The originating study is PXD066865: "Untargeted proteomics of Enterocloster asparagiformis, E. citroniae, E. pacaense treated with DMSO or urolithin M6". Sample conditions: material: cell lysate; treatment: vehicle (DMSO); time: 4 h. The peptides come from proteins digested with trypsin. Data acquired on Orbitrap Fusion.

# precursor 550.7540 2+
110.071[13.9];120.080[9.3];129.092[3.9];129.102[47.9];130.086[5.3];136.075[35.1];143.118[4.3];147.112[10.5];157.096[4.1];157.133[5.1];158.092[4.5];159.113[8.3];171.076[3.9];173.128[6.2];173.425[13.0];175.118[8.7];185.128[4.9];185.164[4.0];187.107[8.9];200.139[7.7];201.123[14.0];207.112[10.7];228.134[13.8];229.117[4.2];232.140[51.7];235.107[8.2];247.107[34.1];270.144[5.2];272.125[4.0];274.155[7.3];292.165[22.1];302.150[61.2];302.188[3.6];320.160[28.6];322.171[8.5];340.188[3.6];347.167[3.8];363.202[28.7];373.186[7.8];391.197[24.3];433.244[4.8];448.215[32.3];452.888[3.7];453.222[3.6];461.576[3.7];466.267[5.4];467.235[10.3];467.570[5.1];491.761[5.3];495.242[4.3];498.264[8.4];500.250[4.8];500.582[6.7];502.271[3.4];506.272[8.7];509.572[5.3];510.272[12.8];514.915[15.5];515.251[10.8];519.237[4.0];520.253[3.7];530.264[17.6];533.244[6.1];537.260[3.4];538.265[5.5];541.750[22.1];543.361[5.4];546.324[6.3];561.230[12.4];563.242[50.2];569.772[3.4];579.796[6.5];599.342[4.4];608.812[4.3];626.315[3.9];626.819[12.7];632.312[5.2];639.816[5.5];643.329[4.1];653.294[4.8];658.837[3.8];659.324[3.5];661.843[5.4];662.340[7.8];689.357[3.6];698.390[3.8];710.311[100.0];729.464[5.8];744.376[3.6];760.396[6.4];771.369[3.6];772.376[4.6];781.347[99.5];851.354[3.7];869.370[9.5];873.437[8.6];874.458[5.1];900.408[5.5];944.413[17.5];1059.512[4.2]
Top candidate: (+27.99)-KYAFDTDGR (very likely, 85%) / another sequence or form (long shot, 15%)
Molecular formula: C48H69N13O17 | Precursor mass error: +0.0 ppm | Intensity explained: 60% | Backbone bonds with an ion: 8 of 8 | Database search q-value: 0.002
What each peak is: y6 710.311, y7 781.347, b2-H2O 302.150, y2 232.140, y5 563.242, a1 129.102, immonium Y 136.075, y4 448.215, a3 363.202, b2 320.160, b3 391.197, a2 292.165, prec-H2O²⁺ 541.750, y8 944.413, a4 510.272, internal-YA-CO 207.112, b7 869.370, immonium F 120.080, y1 175.118, internal-YA 235.107, b3-H2O 373.186, b4 538.265, b5 653.294, y1-NH3 158.092, b1 157.096, y3 347.167, b4-H2O 520.253, b7-H2O 851.354